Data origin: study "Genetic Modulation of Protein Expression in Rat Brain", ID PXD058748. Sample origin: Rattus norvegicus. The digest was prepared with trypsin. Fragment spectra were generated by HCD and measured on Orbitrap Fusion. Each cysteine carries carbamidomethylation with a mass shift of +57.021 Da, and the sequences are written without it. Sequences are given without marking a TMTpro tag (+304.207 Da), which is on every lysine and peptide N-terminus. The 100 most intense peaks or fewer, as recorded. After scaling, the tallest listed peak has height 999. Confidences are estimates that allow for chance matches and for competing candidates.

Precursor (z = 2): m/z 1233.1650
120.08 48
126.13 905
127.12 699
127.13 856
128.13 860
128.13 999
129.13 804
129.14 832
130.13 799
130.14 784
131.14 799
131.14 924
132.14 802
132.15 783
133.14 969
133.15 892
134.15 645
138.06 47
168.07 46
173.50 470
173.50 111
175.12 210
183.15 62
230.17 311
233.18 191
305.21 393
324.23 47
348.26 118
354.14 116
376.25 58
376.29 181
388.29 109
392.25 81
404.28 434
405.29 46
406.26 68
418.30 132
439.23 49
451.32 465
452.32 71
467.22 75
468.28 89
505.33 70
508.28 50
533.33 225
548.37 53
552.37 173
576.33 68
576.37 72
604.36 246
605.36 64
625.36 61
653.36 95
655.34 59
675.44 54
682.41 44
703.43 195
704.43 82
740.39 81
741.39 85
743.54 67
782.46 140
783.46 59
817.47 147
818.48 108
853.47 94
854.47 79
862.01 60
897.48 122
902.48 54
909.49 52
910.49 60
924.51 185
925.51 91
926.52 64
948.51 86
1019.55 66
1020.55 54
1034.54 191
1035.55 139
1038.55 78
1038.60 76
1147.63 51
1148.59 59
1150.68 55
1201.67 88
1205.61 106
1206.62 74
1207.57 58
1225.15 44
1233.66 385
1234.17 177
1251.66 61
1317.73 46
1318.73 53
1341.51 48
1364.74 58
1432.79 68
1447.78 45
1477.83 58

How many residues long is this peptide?
Length: 17 residues.

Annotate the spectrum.
mz,ion
126.13,reporter
127.12,reporter
127.13,reporter
128.13,reporter
128.13,reporter
129.13,reporter
129.14,reporter
130.13,reporter
130.14,reporter
131.14,reporter
131.14,reporter
132.14,reporter
132.15,reporter
133.14,reporter
133.15,reporter
134.15,reporter
305.21,cleaved tag
354.14,int(HDT)
376.29,a1
404.28,b1
405.29,b1 13C
451.32,y1
452.32,y1 13C
467.22,int(IHDT)
505.33,a2
533.33,b2
552.37,y2
576.37,a3
604.36,b3
605.36,b3 13C
675.44,a4
703.43,b4
704.43,b4 13C
782.46,y4
783.46,y4 13C
817.47,b5
818.48,b5 13C
897.48,y5
948.51,b6
1019.55,b7
1020.55,b7 13C
1034.54,y6
1035.55,y6 13C
1147.63,y7
1148.59,b8
1205.61,b9
1206.62,b9 13C
1317.73,y9
1318.73,y9 13C

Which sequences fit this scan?
VEAVNMAEGIIHDTETK [0.99]

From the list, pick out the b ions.
b1, b2, b3, b4, b5, b6, b7, b8 and b9.

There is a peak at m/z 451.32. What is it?
What appears at m/z 451.32 is y1, namely the last residue (K), charge 1+.